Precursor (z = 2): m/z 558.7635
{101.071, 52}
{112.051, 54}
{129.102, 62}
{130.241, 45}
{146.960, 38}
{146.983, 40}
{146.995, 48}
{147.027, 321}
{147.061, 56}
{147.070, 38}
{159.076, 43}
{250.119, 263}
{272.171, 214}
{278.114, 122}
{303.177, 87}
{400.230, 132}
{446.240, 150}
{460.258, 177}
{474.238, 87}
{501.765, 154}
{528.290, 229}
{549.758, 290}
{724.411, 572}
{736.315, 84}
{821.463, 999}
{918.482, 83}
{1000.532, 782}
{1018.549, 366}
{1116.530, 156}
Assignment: QS[+79.9663]PPVQQPR (99%)
Monoisotopic mass: 1115.5125 Da
Mass error: -0.0 ppm
Explained intensity: 43%
Cleavages seen: 5 of 8
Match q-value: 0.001
From protein: Protein CASC3 (A0A913XMM3)
Stretches of unproven order: Q1-S2, P4-V5, P8-R9
Explained peaks: a1 at 101.07; y2 at 272.17; y3 at 400.23; y4 at 528.29; precursor-H2O++ at 549.76; y6 at 724.41; y7 at 821.46

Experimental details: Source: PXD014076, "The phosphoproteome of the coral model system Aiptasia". Origin (species): Exaiptasia diaphana. Urea lysis, FASP trypsin/Lys-C digestion, high pH reversed-phase fractionation, TiO2 phosphopeptide enrichment, nanoLC on C18 with Q Exactive HF (DDA) or Orbitrap Fusion Lumos (DIA). The sample: material: whole anemones; extract: TiO2 phosphopeptide enrichment after high pH fractionation. For digestion, trypsin was used. Fragment m/z values are singly charged equivalents where a charge could be assigned, and as recorded otherwise.